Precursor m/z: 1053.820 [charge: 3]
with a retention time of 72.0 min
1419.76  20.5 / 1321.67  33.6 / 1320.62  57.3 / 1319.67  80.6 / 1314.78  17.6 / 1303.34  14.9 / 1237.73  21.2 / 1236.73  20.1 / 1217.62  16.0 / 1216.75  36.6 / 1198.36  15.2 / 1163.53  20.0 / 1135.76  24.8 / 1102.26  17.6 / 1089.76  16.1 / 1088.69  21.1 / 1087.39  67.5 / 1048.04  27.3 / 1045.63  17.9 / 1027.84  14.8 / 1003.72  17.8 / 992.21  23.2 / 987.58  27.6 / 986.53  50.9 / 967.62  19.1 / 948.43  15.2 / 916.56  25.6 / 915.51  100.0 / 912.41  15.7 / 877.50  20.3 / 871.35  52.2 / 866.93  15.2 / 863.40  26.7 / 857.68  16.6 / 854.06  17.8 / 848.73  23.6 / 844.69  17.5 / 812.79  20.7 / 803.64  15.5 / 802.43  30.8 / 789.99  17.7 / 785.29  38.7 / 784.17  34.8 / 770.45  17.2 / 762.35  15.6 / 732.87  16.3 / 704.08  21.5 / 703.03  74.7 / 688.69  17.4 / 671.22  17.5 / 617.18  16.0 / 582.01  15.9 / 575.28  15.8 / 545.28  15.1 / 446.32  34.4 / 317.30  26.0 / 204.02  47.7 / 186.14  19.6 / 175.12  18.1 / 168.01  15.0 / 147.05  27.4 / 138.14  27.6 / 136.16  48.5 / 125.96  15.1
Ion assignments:
| m/z | ion |
|---|---|
| 317.30 | y3 +GLK |
| 446.32 | y4 +E |
| 545.28 | y5 +V |
| 802.43 | y7 +QE |
| 915.51 | y8 +L |
| 986.53 | y9 +A |
| 1216.75 | y11 +ET |
| 1319.67 | y12 +C |
| 848.73 | y15^2+ +NYV |
| 175.12 | b2 +SS |
| 732.87 | b14^2+ |
| 871.35 | b16^2+ +NY |
| 575.28 | b6-H2O |
| 147.05 | y1 or a2 |
| 789.99 | b15^2+ or y21^3+ |
| 1087.39 | b20^2+ or y10 |
| 1048.04 | precursor-H2O^3+ |
| 136.16 | Imm-Y |
| 916.56 | y8 M+1 |
| 987.58 | y9 M+1 |
| 1217.62 | y11 M+1 |
| 1320.62 | y12 M+1 |
Likeliest peptide: SSPSFSSLHYQDAGNYVCETALQEVEGLK, probability 98%
Chemical formula: C137H207N35O49S
Calculated monoisotopic mass: 3158.4503 Da
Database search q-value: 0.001
Protein: CD166 antigen (ALCAM, Q13740)
Residues the ladder does not order: P3-G14, N15-Y16, E19-T20, Q23-E24, G27-K29

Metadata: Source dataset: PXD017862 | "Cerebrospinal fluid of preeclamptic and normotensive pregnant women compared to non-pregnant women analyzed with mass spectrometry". Sample organism: Homo sapiens. Digestion: trypsin. The peptide ions were fragmented by HCD; the mass spectrometer was Orbitrap Fusion Lumos. The fragment scans are low resolution (about ±0.5 m/z).